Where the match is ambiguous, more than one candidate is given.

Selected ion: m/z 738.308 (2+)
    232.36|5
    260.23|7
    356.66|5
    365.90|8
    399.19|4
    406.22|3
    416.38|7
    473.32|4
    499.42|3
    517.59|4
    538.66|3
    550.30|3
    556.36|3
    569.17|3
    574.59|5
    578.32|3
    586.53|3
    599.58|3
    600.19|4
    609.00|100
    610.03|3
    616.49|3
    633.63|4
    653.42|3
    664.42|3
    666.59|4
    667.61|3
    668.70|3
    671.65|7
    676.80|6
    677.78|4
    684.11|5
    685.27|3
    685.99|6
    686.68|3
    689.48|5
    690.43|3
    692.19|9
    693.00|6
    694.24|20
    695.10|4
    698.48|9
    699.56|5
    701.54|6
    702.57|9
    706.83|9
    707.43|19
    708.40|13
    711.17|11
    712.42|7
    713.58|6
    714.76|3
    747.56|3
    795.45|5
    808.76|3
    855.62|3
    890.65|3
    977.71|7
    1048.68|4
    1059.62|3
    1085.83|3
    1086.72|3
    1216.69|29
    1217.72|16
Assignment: C(+57.02)VPAASC(+57.02)PC(+57.02)YYK - near certain
Modified residues: carbamidomethylation on C1, carbamidomethylation on C7 and carbamidomethylation on C9 | Molecular formula: C63H94N16O19S3 | Monoisotopic mass: 1474.6043 Da | Matched intensity: 37% | Cleavages seen: 5 of 11 | Species: Gallus gallus
Annotation: 473.32: y_3 | 1048.68: y_8 | 1216.69: y_10 | 609.00: y_10 2+ | 260.23: b_2 | 499.42: b_5 | 586.53: b_6 | 232.36: a_2 | 1217.72: y_10 isotope

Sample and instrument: The sample analysed here came from Gallus gallus. Recorded for this sample: strain: Lohmann Tradition laying hens; material: egg vitelline membrane; time: 28 days storage; treatment: storage at 20 °C. Proteins were cut into peptides with trypsin. The instrument used was LTQ Orbitrap Velos. Fragment tolerance: 0.5 m/z.